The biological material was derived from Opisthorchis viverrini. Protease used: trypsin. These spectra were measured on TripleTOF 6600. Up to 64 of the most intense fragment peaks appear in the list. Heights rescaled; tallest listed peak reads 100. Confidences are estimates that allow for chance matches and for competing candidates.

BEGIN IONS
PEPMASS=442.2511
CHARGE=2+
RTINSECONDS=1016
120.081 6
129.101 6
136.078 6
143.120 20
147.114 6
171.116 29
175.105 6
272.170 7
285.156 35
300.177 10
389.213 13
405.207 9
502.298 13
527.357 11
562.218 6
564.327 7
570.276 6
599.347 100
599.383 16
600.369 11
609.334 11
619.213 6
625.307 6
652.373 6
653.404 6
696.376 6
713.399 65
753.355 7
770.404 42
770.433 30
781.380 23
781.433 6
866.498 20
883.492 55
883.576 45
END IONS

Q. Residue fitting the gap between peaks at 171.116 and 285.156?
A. The gap equals 114.040 and corresponds to asparagine (N), which has a residue mass of 114.043.

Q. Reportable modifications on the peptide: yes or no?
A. No modification to report.

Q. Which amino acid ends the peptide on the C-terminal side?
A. Lysine (K)

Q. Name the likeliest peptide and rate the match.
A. LGNPLNQK
Probability correct: 0.99
Runners-up: none found

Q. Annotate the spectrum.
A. y1-H2O+ (129.101); a2+ (143.120); y1+ (147.114); b2+ (171.116); b3+ (285.156); y5++ (300.177); y3+ (389.213); y4+ (502.298); y5+ (599.347); b6+ (609.334); y6-NH3+ (696.376); y6+ (713.399); y7+ (770.404); p+ (883.492)

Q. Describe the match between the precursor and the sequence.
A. The theoretical value, m/z 442.2534, yields a relative error of -5.3 ppm.

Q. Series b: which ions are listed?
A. b2, b3 and b6.

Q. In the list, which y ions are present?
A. y1, y3, y4, y5, y6 and y7.